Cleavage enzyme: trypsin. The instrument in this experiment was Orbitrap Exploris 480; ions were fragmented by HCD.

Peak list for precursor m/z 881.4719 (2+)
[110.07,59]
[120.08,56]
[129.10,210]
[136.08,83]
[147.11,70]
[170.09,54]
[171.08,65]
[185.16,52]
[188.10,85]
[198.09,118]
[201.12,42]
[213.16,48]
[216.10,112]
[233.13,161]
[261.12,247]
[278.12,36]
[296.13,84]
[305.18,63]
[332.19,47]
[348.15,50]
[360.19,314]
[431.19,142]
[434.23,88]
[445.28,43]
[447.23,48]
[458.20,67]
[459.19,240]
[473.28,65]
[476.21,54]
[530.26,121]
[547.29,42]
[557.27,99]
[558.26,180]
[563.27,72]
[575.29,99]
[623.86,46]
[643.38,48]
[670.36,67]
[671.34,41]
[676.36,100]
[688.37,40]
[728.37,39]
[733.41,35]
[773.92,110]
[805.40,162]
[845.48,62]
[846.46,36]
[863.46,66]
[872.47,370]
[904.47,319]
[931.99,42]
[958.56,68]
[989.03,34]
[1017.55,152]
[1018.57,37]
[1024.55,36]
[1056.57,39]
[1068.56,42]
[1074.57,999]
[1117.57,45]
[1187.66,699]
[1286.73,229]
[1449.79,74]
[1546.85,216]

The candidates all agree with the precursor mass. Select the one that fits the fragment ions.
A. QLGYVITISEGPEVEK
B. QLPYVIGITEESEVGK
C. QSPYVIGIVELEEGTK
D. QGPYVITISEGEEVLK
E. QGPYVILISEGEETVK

C; QSPYVIGIVELEEGTK.

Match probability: 99%
Assignments:
- y10+, 1074.57
- y11+, 1187.66
- prec-H2O++, 872.47
- y8+, 904.47
- int. PYV, 360.19
- int. PY, 261.12
- b4-NH3+, 459.19
- y12+, 1286.73
- y14+, 1546.85
- y1-H2O+, 129.10
- b5-NH3+, 558.26
- y7+, 805.40
- int. PY-CO, 233.13
- y9+, 1017.55
- b2-H2O+, 198.09
- b2+, 216.10
- y14++, 773.92
- y6+, 676.36
- b5+, 575.29
- b5-H2O+, 557.27
- y4+, 434.23
- a2+, 188.10
- b3-NH3+, 296.13
- immonium Y, 136.08
- y13+, 1449.79
- y5+, 563.27
- y1+, 147.11
- b6-H2O+, 670.36
- b4-H2O+, 458.20
- int. PYVI, 473.28
- y3+, 305.18
- b4+, 476.21
- int. VI-CO, 185.16
- int. SPY, 348.15
- int. VI, 213.16
- int. PYVIGI, 643.38
- int. SPYV, 447.23
- a5+, 547.29
- b6-NH3+, 671.34
- b6+, 688.37